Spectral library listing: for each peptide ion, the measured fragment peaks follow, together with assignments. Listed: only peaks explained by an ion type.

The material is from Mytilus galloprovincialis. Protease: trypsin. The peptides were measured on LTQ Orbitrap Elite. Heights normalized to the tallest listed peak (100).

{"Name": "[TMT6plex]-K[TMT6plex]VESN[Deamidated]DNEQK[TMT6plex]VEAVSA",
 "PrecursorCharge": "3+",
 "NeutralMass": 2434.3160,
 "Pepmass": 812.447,
 "mz": [177.087, 230.170, 294.218, 300.155, 476.237, 559.432, 587.428, 657.410, 815.539, 902.565, 1017.599, 1132.628, 1246.664, 1503.769, 1861.020, 1960.083, 2061.146, 2089.139],
 "intensity": [18, 100, 6, 5, 5, 11, 16, 5, 26, 11, 61, 34, 10, 11, 16, 9, 13, 22],
 "ion": ["y2", "intact tag", "b1²⁺", "internal VEA", "y5", "a1", "b1", "internal K[TMT6plex]VEA", "b3", "b4", "b5", "b6", "b7", "b9", "b10", "b11", "a12", "b12"]}
Reliability: 99%

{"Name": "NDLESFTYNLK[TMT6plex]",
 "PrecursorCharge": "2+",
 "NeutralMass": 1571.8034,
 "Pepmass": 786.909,
 "mz": [102.054, 120.080, 136.076, 202.082, 212.066, 213.051, 230.077, 230.170, 318.145, 325.150, 326.134, 336.155, 343.161, 376.276, 489.359, 586.375, 603.402, 766.465, 867.513, 1014.577, 1101.616, 1230.651],
 "intensity": [6, 18, 12, 41, 6, 6, 100, 95, 8, 6, 8, 6, 29, 64, 35, 6, 34, 30, 22, 9, 14, 5],
 "ion": ["imm. E", "imm. F", "imm. Y", "a2", "b2-H2O", "b2-NH3", "b2", "intact tag", "internal SFT-H2O", "b3-H2O", "b3-NH3", "internal SFT", "b3", "y1", "y2", "y3-NH3", "y3", "y4", "y5", "y6", "y7", "y8"]}
Reliability: 99%